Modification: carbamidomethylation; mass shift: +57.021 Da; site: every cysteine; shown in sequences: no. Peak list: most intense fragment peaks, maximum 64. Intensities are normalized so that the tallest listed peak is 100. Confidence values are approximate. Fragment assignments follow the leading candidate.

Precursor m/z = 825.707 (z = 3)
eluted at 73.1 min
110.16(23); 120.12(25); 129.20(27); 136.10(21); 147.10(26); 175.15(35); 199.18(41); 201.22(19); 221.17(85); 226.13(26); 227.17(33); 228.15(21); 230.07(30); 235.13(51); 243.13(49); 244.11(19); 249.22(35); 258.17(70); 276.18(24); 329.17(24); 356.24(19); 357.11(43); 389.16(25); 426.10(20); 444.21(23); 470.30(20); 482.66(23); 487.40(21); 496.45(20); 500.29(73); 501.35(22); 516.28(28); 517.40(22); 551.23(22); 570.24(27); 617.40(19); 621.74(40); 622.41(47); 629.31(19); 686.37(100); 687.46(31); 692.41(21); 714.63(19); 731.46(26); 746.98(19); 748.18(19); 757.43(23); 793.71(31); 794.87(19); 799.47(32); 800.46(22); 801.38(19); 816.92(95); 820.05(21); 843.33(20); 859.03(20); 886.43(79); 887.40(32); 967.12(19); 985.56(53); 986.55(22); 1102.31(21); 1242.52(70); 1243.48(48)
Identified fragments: 175.15 is y(1), 500.29 is y(4), 629.31 is y(5), 686.37 is y(6), 799.47 is y(7), 886.43 is y(8), 985.56 is y(9), 1242.52 is y(11), 621.74 is y(11)^2, 617.40 is b(10)^2, 226.13 is b(2)-H2O, 570.24 is b(5)-NH3, 843.33 is b(7)-NH3, 820.05 is p-H2O^3, 501.35 is y(4) 13C, 800.46 is y(7) 13C, 887.40 is y(8) 13C, 986.55 is y(9) 13C, 1243.48 is y(11) 13C
Top candidate: [Acetyl]-SNQNTCINQMPCVSLGEPVER 0.50
Observed mass: 2474.099 Da

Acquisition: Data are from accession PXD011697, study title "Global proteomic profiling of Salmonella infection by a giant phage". Conditions of this sample: organism: Salmonella enterica serovar Typhimurium; material: cells; medium: M9CA medium with glucose. Protease used: trypsin. What were the spectra measured on? Orbitrap Fusion Lumos. Expect fragment mass errors of up to 0.5 m/z.